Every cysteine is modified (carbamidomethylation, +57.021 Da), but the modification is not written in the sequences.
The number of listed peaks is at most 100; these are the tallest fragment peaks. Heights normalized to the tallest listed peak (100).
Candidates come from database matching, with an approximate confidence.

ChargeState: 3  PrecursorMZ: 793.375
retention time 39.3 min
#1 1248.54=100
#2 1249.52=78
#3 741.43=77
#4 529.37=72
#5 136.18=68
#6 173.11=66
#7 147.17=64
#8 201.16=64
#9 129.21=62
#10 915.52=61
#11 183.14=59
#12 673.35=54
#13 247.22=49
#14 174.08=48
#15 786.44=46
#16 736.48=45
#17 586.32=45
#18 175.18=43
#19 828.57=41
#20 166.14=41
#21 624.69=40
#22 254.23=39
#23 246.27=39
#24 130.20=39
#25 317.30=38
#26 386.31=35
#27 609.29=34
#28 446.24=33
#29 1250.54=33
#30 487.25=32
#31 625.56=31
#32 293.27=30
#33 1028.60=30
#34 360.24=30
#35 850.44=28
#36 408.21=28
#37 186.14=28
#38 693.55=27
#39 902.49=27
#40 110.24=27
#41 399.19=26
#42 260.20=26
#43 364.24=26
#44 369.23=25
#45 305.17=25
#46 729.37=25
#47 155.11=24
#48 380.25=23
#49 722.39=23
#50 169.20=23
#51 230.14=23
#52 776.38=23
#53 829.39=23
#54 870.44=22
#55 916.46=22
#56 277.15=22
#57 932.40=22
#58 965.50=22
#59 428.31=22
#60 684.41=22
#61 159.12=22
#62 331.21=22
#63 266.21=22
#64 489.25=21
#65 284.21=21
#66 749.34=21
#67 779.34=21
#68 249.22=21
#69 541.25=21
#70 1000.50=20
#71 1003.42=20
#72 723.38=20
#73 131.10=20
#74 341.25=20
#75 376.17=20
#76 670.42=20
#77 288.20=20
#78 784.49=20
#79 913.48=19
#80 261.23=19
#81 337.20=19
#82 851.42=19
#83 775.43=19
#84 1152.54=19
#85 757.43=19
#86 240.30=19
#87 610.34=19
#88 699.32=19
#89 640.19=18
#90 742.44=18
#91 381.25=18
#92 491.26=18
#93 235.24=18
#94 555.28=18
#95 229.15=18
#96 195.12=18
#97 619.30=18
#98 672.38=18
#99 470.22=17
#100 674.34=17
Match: LSANW(+3.99)M(+15.99)AAAGHPGEDAGLYEAVK
Match confidence: 85%
Elemental formula: C103H156N28O35S | Monoisotopic mass: 2377.1009 Da | Explained intensity: 38% | Bond coverage: 14 of 22 | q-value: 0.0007 | Source protein: Phosphoribosylformylglycinamidine synthase (purL, Q8XA46) | Taxon: Escherichia coli | Precursor neutral mass: 2377.103 Da
Annotated peaks:
y1 +K	147.17
y2 +V	246.27
y3 +A	317.30
y3++	159.12
y4 +E	446.24
y5 +Y	609.29
y5++	305.17
y7 +GL	779.34
y8 +A	850.44
y9 +D	965.50
y12 +PGE	1248.54
y12++	624.69
y13++ +H	693.55
y15++ +AG	757.43
y17++ +AA	828.57
b2 +LS	201.16
b4 +AN	386.31
y1-H2O	129.21
y2-NH3	229.15
y4-H2O	428.31
b2-H2O	183.14
b3-H2O	254.23
b4-NH3	369.23
b7-H2O	776.38
a2	173.11
imm H	110.24
imm Y	136.18
y8 isotope	851.42
y12 isotope	1249.52

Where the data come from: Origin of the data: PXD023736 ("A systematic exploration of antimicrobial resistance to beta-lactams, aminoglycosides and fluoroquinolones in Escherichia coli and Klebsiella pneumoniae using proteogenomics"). Species: Escherichia coli. Recorded for this sample: material: cell pellet; medium: Mueller-Hinton II broth; time: overnight culture. Digestion enzyme: trypsin. The instrument was Orbitrap Fusion Lumos, and the fragmentation method was HCD. Fragments were measured at unit resolution, so match them within 0.5 m/z.